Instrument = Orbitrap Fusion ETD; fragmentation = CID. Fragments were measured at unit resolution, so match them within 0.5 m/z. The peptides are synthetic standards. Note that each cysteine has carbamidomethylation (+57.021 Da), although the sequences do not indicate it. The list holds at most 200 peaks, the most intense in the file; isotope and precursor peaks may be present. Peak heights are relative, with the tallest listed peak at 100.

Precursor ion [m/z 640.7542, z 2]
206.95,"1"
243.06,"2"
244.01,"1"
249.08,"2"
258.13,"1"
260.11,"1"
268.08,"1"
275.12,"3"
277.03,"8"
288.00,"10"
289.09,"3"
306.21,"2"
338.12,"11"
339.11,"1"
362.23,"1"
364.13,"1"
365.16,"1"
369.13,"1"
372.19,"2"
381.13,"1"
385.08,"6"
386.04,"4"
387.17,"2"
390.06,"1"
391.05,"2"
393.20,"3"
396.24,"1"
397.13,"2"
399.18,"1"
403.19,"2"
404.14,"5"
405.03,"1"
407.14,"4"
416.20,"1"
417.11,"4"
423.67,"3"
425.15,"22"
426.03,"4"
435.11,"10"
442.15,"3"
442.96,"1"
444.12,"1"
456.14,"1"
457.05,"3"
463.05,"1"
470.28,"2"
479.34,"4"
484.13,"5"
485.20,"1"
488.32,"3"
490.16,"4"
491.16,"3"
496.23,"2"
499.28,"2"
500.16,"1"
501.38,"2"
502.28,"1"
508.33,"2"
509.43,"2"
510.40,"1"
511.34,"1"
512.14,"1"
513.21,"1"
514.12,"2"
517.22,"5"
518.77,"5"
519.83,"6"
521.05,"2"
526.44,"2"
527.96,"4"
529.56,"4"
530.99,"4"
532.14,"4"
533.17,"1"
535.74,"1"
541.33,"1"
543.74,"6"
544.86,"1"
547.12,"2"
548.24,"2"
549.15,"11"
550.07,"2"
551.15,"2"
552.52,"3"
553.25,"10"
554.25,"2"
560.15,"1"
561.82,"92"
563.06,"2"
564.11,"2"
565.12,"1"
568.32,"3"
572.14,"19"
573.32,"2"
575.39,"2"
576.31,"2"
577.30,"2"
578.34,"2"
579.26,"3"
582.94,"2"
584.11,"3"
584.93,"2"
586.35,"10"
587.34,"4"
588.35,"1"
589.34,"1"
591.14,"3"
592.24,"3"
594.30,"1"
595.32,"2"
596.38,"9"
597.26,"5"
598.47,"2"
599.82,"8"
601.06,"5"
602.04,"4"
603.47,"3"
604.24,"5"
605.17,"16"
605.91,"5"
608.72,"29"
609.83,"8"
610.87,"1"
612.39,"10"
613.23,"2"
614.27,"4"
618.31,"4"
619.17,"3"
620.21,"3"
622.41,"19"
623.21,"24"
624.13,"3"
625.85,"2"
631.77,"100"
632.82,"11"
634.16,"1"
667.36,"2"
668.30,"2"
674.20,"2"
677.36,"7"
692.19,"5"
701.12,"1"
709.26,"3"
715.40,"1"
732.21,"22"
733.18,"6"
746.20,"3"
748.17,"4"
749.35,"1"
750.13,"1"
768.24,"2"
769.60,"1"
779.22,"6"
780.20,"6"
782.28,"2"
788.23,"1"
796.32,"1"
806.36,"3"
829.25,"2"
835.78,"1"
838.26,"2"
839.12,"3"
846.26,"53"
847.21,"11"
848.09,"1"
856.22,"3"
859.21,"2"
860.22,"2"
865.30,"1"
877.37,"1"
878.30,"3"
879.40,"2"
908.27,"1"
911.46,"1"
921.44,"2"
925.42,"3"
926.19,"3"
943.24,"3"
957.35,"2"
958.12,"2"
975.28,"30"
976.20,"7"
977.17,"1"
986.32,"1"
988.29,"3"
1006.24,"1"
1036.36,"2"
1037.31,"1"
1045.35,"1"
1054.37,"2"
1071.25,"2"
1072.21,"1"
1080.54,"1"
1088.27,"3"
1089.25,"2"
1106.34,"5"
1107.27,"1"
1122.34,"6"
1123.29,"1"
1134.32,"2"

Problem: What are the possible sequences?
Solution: ASFENCM(ox)SYR
Reliability: high, 99%

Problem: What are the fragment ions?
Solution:
  631.77 prec-H2O^2
  561.82 y8^2
  846.26 y6
  975.28 y7
  425.15 y3
  732.21 y5
  572.14 y4
  605.17 y9^2
  549.15 b5
  847.21 y6+i
  338.12 y2
  435.11 b4
  288.00 b3-H2O
  596.38 y9-H2O^2
  976.20 y7+i
  733.18 y5+i
  1122.34 y8
  1106.34 b9
  692.19 b6-NH3
  532.14 b5-NH3
  417.11 b4-H2O
  426.03 y3+i
  856.22 b7
  1088.27 b9-H2O
  926.19 b8-NH3
  943.24 b8
  709.26 b6
  573.32 y4+i
  838.26 b7-H2O
  550.07 b5+i
  1123.29 y8+i
  1107.27 b9+i
  533.17 b5-NH3+i

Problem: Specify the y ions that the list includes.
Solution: y2, y3, y4, y5, y6, y7, y8 and y9.

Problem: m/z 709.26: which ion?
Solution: That's b6 at m/z 709.26, in other words the first 6 residues (ASFENC), charge 1+.

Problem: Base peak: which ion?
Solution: The peak at m/z 631.77 is the ion prec-H2O^2, which here means the whole peptide after loss of water.

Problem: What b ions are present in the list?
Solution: b4, b5, b6, b7, b8 and b9.